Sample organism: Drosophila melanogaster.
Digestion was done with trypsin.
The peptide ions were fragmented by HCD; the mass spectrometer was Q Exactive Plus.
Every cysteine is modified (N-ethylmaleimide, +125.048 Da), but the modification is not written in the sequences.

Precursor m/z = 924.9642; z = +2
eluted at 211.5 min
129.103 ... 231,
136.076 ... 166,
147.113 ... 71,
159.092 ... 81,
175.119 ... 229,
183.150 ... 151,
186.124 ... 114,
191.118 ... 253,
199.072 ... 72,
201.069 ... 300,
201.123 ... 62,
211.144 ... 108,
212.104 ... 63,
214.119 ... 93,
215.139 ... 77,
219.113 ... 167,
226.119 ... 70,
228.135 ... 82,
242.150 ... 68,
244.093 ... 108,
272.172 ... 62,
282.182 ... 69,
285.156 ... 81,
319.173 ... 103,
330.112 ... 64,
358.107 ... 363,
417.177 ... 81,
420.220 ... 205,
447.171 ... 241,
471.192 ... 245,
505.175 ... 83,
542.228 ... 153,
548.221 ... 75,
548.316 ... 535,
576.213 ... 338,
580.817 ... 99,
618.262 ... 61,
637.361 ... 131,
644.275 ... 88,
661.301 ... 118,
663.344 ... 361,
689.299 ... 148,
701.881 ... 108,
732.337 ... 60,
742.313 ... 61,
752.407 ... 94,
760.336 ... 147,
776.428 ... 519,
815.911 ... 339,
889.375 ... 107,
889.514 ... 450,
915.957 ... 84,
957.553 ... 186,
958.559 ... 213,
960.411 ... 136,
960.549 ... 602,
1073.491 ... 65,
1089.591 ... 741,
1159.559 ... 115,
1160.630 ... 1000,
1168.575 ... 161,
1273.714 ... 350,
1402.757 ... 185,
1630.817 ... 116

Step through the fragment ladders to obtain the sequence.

Precursor at m/z 924.9642 and 2+, hence neutral mass 1847.914 Da.

With water plus a proton (19.018) as the starting point, the y ladder from the C-terminus reads:
y1 175.119: +156.101 = R
y3 319.173: +144.054 = perhaps G + S (order unknown)
y4 420.220: +101.047 = T
y5 548.316: +128.096 = K
y6 663.344: +115.028 = D
y7 776.428: +113.084 = L/I
y8 889.514: +113.086 = L/I
y9 960.549: +71.035 = A
y10 1089.591: +129.042 = E
y11 1160.630: +71.039 = A
y12 1273.714: +113.084 = L/I
y13 1402.757: +129.043 = E
y14 1630.817: +228.060 = C(+125.05)
Between the last y ion and the whole peptide (MH+): 218.10 = perhaps A + F (order unknown)

b series, read from the N-terminus, beginning at a proton (1.007):
b2 219.113: +218.106 = perhaps A + F (order unknown)
b3 447.171: +228.058 = C(+125.05)
b4 576.213: +129.042 = E
b5 689.299: +113.086 = L/I
b6 760.336: +71.037 = A
b7 889.375: +129.039 = E
b8 960.411: +71.036 = A
b9 1073.491: +113.080 = L/I

Combined: [218.106 Da]CELAEALLDKT[144.054 Da]R. These steps give only the mass of each gap. Mass does not tell L from I, so L stands for either.

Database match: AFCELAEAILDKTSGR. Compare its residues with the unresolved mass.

218.106 Da is AF, whose residues add up to 218.106.
144.054 Da is SG, whose residues add up to 144.053.
Total: 1847.909 Da calculated, 1847.914 Da from the precursor.

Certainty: high, 99%
Fragment annotation: 175.12 y1; 191.12 a2; 219.11 b2; 319.17 y3; 330.11 int CE-CO; 358.11 int CE; 420.22 y4; 447.17 b3; 471.19 int CEL; 505.18 int FCE; 542.23 int CELA; 548.22 a4; 548.32 y5; 576.21 b4; 580.82 y11^2; 618.26 int FCEL; 637.36 y12^2; 661.30 a5; 663.34 y6; 689.30 b5; 701.88 y13^2; 732.34 a6; 760.34 b6; 776.43 y7; 815.91 y14^2; 889.38 b7; 889.51 y8; 915.96 prec-H2O^2; 960.41 b8; 960.55 y9; 1073.49 b9; 1089.59 y10; 1160.63 y11; 1168.58 b10-H2O; 1273.71 y12; 1402.76 y13; 1630.82 y14